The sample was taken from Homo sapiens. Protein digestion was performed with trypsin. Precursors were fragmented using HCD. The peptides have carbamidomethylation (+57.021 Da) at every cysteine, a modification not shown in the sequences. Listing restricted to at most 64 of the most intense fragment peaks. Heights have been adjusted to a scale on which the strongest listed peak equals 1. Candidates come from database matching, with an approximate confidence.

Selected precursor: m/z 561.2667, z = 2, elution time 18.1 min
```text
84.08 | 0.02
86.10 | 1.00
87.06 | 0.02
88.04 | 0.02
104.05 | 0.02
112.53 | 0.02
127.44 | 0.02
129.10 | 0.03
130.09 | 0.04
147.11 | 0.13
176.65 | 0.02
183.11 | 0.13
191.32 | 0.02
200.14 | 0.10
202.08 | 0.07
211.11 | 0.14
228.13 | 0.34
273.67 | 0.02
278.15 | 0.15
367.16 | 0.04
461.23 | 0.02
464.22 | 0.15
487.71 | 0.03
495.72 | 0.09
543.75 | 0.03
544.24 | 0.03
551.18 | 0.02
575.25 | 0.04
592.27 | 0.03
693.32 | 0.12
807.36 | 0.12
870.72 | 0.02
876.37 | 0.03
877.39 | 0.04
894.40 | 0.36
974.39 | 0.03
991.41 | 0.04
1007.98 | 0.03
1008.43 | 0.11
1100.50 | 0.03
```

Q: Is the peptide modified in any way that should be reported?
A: No, none.

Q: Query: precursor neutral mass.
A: Computed: 1120.519 Da. Method: (m/z − 1.00728) × 2.

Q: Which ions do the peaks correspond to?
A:
| m/z | ion |
|---|---|
| 147.11 | y1+ +K |
| 278.15 | y2+ +M |
| 464.22 | y4+ +GE |
| 592.27 | y5+ +Q |
| 693.32 | y6+ +T |
| 807.36 | y7+ +N |
| 894.40 | y8+ +S |
| 1008.43 | y9+ +N |
| 228.13 | b2+ +LN |
| 129.10 | y1-H2O+ |
| 130.09 | y1-NH3+ |
| 575.25 | y5-NH3+ |
| 876.37 | y8-H2O+ |
| 877.39 | y8-NH3+ |
| 991.41 | y9-NH3+ |
| 495.72 | y9-H2O++ |
| 211.11 | b2-NH3+ |
| 200.14 | a2+ |
| 202.08 | NS internal |
| 84.08 | immonium K-NH3 |
| 86.10 | immonium L/I |
| 87.06 | immonium N |
| 104.05 | immonium M |

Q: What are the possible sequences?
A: LNSNTQGEMK, 99%